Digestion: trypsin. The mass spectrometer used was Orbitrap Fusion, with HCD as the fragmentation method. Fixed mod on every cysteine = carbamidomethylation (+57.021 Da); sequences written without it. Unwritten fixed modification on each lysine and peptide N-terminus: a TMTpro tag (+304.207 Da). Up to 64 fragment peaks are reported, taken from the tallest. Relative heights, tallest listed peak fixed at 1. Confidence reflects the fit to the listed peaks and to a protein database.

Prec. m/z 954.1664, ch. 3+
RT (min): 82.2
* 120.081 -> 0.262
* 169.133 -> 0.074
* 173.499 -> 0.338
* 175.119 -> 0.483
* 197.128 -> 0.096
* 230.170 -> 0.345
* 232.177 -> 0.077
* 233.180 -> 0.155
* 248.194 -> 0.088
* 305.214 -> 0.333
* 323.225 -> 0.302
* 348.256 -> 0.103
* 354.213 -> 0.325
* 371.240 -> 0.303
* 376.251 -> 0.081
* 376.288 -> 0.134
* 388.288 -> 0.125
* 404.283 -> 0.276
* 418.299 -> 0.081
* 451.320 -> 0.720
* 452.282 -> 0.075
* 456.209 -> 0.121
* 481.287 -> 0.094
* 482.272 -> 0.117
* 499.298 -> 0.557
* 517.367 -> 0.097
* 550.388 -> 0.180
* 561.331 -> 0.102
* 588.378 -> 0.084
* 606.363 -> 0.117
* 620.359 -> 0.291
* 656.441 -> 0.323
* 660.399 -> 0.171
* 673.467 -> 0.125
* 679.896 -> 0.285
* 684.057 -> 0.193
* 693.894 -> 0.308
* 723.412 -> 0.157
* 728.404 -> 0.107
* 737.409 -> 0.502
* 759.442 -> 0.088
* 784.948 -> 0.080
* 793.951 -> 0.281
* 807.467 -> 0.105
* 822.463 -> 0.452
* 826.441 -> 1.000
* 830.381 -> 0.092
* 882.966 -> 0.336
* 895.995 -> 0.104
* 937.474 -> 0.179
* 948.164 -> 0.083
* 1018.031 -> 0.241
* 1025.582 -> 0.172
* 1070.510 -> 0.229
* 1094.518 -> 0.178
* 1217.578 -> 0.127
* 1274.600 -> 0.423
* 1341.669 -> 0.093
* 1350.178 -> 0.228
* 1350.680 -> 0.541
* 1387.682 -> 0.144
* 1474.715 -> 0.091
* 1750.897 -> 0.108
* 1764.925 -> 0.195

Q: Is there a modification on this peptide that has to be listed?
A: No reportable modification.

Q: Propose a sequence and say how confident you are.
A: VLRPPGGGSNFSLGFDEPTEQPVR
Est. probability: 0.99
Alternative assignments: none found

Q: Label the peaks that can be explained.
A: y1 at 175.119, y3 at 371.240, y4 at 499.298, y7 at 826.441, y9 at 1070.510, y10 at 1217.578, y11 at 1274.600, y12 at 1387.682, y13 at 1474.715, y21++ at 1094.518, b1 at 404.283, b2 at 517.367, b3 at 673.467, b10++ at 620.359, b11++ at 693.894, b12++ at 737.409, b13++ at 793.951, b14++ at 822.463, b15++ at 895.995, b17++ at 1018.031, y3-NH3 at 354.213, y4-H2O at 481.287, y4-NH3 at 482.272, y8-H2O at 937.474, b3-NH3 at 656.441, b12-H2O++ at 728.404, b13-H2O++ at 784.948, a1 at 376.288, parent-H2O+++ at 948.164, int. PV-CO at 169.133, int. PV at 197.128, int. PTEQ at 456.209, imm F at 120.081, intact tag at 305.214

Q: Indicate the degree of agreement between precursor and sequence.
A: Computed m/z 954.1686, giving -2.3 ppm error.

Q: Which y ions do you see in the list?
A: y1, y3, y4, y7, y9, y10, y11, y12, y13 and y21.

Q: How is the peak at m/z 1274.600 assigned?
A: The peak at m/z 1274.600 comes from y11, that is, the last 11 residues (GFDEPTEQPVR), charge 1+.